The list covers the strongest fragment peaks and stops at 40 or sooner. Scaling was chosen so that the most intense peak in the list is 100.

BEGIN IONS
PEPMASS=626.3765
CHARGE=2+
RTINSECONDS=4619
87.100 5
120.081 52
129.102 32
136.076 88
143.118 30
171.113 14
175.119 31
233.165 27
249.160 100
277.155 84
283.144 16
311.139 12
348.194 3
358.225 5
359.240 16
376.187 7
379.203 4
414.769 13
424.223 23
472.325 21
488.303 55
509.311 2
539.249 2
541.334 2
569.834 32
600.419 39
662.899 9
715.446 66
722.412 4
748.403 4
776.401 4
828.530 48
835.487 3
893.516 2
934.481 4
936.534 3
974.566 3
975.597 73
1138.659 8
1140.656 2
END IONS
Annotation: imm F 120.081, imm Y 136.076, y1 175.119, a2 249.160, b2 277.155, YF-CO internal 283.144, YF internal 311.139, y6++ 358.225, y3 359.240, FID internal 376.187, y7++ 414.769, b3 424.223, y4 472.325, y8++ 488.303, YFID internal 539.249, y9++ 569.834, y5 600.419, y6 715.446, y7 828.530, b7 893.516, y8 975.597, y9 1138.659
Sequence: LYFIDKLALR
Reliability: 99%
Molecular formula: C61H98N14O14; Monoisotopic mass: 1250.7387 Da; Error: -0.2 ppm; Cleavages seen: 8 of 9; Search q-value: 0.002; Order taken from the database: A8-L9

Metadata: Origin (species): Mus musculus. Recorded for this sample: material: nuclear extract; extract: GFP-trap immunoprecipitate. Proteins were proteolysed with trypsin. Recorded with HCD fragmentation (instrument: Q Exactive HF-X).